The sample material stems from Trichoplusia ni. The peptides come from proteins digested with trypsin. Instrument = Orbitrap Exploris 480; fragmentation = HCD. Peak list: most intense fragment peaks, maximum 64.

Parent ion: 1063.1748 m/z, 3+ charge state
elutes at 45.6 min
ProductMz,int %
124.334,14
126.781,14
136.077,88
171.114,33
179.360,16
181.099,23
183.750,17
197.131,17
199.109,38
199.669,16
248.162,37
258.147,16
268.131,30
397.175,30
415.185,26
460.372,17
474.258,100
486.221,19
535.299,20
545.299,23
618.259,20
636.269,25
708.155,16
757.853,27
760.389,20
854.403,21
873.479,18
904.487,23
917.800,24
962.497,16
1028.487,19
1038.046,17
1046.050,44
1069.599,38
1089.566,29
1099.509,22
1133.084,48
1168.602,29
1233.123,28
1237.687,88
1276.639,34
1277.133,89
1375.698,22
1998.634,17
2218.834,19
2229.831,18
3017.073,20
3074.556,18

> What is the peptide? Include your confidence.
{"[Gln->pyro-Glu]-QYYPTSEASSPADERVADPAPVINTAPETK": "99%"}

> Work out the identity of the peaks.
136.077,imm. Y
171.114,VA internal
181.099,PT-H2O internal
197.131,PV internal
199.109,PT internal
248.162,y2
415.185,PTSE internal
474.258,y4
486.221,PTSEA internal
535.299,y10^2
545.299,y5
618.259,b5-H2O
636.269,b5
760.389,y7
873.479,y8
904.487,y17^2
1046.050,y20^2
1069.599,y10
1089.566,y21^2
1099.509,b21-H2O^2
1133.084,y22^2
1168.602,y23^2
1233.123,y24^2
1237.687,y12
1276.639,y25^2
1277.133,y25^2 isotope
1375.698,y27^2

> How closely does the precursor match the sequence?
The deviation from the calculated m/z of 1063.1737 is +1.0 ppm.

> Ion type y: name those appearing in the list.
y2, y4, y5, y7, y8, y10, y12, y17, y20, y21, y22, y23, y24, y25 and y27.